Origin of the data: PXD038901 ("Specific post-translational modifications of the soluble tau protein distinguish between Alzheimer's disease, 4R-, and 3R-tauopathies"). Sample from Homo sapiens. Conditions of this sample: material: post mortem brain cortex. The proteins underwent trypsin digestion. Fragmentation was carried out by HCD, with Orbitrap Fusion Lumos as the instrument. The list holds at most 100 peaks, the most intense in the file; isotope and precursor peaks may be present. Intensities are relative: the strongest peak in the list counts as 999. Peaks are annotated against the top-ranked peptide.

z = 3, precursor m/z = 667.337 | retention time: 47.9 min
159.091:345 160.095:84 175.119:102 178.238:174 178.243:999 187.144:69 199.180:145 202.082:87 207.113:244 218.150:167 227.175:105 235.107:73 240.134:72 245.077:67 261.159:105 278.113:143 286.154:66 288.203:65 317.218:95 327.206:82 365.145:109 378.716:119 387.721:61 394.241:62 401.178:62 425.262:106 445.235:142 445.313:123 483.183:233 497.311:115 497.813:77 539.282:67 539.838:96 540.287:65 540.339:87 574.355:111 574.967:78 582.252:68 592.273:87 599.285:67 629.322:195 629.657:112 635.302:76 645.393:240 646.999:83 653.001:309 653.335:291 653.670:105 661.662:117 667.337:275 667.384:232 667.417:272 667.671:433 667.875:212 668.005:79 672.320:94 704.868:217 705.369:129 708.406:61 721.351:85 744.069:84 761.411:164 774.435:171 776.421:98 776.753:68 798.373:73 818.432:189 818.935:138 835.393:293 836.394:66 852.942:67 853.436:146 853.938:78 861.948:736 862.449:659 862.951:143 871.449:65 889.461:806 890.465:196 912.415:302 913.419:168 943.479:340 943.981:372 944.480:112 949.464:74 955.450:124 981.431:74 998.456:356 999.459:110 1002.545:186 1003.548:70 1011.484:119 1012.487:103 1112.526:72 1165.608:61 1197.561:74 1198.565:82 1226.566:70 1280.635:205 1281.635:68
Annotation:
internal SN 202.082
y2+ 218.150
internal DE 245.077
b2+ 278.113
y3+ 317.218
b3+ 365.145
y7-H2O++ 378.716
y7++ 387.721
y8++ 445.235
y4+ 445.313
y5+ 574.355
y15+++ 574.967
b5+ 592.273
y16+++ 629.322
y16+++ 13C 629.657
y6+ 645.393
p-NH3+++ 661.662
p+++ 667.337
p+++ 13C 667.671
p+++ 13C2 668.005
y12++ 704.868
y12++ 13C 705.369
y13++ 761.411
y7+ 774.435
y14++ 818.432
y14++ 13C 818.935
b7+ 835.393
b7+ 13C 836.394
y15-H2O++ 852.942
y15-NH3++ 853.436
y15-NH3++ 13C 853.938
y15++ 861.948
y15++ 13C 862.449
y15++ 13C2 862.951
y8-H2O+ 871.449
y8+ 889.461
y8+ 13C 890.465
y16++ 943.479
y16++ 13C 943.981
y16++ 13C2 944.480
b8-NH3+ 981.431
b8+ 998.456
b8+ 13C 999.459
y9+ 1002.545
y9+ 13C 1003.548
y10+ 1165.608
a10+ 1198.565
b10+ 1226.566
y11+ 1280.635
y11+ 13C 1281.635
Call: [+43.0058]-AYSNIKDYIDEAEKVAK 85%
PTMs: carbamylation on the N-terminus; Formula: C88H138N22O31; Calculated monoisotopic mass: 1998.9898 Da; Intensity explained: 57%; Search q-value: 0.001; Taxon: Homo sapiens